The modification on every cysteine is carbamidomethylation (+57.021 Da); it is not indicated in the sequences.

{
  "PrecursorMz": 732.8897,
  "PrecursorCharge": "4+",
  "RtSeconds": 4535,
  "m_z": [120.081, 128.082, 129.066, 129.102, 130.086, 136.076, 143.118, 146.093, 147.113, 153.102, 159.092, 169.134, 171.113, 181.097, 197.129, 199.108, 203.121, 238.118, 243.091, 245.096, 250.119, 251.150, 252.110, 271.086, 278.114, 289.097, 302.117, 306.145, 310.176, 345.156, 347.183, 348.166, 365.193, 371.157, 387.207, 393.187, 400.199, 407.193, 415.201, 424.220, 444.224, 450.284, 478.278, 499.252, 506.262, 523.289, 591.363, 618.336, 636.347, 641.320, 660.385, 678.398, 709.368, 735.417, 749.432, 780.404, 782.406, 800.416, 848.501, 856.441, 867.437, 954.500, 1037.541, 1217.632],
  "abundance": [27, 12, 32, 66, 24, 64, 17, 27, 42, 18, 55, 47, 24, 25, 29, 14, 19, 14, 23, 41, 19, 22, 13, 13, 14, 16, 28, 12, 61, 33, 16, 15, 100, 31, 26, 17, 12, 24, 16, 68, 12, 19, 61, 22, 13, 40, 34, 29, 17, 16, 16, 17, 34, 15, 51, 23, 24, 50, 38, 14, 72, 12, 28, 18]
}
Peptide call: LNHLLSAVPTGDKSTLPM(ox)GISAWVNYK [99%]
Chemical formula: C132H210N34O39S
Explained intensity: 77%
Bond coverage: 15 of 26
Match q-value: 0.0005
Source protein: Major outer sheath protein (TDE_0405, F7IWF6)
Organism: Treponema denticola
Neutral mass: 2927.530 Da
Fragment ions:
y1-18 129.102
y1-17 130.086
Y immonium 136.076
internal-AV-28 143.118
y1 147.113
W immonium 159.092
internal-VP-28 169.134
internal-AV 171.113
internal-PT-18 181.097
internal-VP 197.129
internal-PT 199.108
internal-PM(ox) 245.096
internal-NY-28 250.119
internal-HL 251.150
internal-NH 252.110
internal-NY 278.114
internal-PM(ox)G 302.117
y2 310.176
internal-SAW 345.156
b3-18 347.183
b3-17 348.166
b3 365.193
internal-PTGD 371.157
internal-WVN 400.199
y3-17 407.193
internal-LPM(ox)G 415.201
y3 424.220
internal-SAWV 444.224
a4 450.284
b4 478.278
internal-PTGDK 499.252
y4-17 506.262
y4 523.289
b5 591.363
y11^2 641.320
b6-18 660.385
b6 678.398
y5 709.368
b7 749.432
y6 780.404
b8 848.501
y7 867.437
y9 1037.541
y23-17^2 1217.632

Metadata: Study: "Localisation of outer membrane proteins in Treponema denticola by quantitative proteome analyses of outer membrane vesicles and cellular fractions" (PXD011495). Material from Treponema denticola ATCC 35405 was analysed. Conditions of this sample: strain: ATCC 35405. Enzyme: trypsin. Tandem mass spectra were obtained on Q Exactive by means of HCD fragmentation.